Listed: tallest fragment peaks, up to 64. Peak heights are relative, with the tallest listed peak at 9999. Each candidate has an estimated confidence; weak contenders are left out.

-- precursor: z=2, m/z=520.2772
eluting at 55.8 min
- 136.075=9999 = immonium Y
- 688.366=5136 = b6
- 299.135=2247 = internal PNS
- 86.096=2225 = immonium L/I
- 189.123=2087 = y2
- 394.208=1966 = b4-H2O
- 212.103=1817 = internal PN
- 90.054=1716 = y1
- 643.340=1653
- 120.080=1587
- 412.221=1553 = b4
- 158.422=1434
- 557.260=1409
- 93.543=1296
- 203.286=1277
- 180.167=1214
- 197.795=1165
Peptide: LPNSIYYVA, near certain
Chemical formula: C50H74N10O14 | Backbone bonds with an ion: 4 of 8 | Observed mass: 1038.540 Da | Order not shown by the fragments: L1-S4, I5-Y6

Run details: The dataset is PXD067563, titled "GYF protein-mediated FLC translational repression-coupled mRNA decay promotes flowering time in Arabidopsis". This one is from Arabidopsis thaliana. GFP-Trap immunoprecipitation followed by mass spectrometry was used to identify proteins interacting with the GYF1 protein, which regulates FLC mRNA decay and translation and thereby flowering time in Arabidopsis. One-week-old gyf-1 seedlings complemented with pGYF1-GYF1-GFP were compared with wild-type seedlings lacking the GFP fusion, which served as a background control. Sample conditions: material: seedlings; time: 1 week old; genotype: gyf-1 complemented with pGYF1-GYF1-GFP; treatment: GFP-Trap pull-down; extract: GFP-Trap immunoprecipitate, on-bead digest. Protease used: trypsin. MS2 spectra: HCD, acquired on Orbitrap Eclipse.